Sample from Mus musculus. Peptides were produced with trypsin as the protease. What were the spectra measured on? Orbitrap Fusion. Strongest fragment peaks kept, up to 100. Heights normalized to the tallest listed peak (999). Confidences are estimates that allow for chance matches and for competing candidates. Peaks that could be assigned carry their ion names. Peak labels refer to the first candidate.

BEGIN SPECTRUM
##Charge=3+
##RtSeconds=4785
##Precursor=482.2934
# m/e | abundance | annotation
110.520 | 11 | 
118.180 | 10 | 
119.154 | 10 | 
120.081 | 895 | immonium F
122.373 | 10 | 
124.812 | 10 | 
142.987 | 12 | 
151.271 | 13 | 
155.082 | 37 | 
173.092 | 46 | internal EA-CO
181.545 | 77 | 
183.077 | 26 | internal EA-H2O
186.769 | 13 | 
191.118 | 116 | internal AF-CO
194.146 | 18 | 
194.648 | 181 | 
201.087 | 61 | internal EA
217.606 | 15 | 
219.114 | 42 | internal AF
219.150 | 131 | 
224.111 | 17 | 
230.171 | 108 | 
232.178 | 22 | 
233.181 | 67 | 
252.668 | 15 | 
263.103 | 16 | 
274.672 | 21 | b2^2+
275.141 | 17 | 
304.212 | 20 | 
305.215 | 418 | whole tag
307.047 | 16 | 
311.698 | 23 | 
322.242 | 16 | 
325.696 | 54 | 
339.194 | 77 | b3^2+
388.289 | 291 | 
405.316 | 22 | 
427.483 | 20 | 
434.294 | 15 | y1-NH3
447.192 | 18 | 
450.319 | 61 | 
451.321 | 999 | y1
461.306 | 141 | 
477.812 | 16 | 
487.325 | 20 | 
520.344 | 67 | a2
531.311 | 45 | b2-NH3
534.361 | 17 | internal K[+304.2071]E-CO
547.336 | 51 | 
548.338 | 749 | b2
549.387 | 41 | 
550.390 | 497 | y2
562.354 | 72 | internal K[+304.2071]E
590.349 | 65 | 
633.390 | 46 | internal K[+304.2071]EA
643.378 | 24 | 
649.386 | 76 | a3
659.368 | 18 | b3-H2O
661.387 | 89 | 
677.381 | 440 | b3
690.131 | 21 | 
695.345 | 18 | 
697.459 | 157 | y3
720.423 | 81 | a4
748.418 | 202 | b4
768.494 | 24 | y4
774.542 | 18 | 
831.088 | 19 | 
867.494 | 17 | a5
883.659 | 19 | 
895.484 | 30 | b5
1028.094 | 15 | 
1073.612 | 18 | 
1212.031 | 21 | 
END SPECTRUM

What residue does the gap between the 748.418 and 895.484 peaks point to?
The residue mass of phenylalanine (F) is 147.068, which matches the gap of 147.066.

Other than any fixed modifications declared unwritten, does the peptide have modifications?
Yes. Modification(s): a TMTpro tag on K2 and a TMTpro tag on K7.

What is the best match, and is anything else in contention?
DK[+304.2071]EAFVK[+304.2071], probability 95%

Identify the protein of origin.
NADP-dependent malic enzyme, mitochondrial (Me3, Q8BMF3), residues 570 to 576.

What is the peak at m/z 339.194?
At m/z 339.194: b3^2+, corresponding to the first 3 residues (DKE), charge 2+.

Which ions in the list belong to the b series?
b2, b3, b4 and b5.

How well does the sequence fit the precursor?
Taking 482.2934 as the calculated m/z, the error equals +0.1 ppm.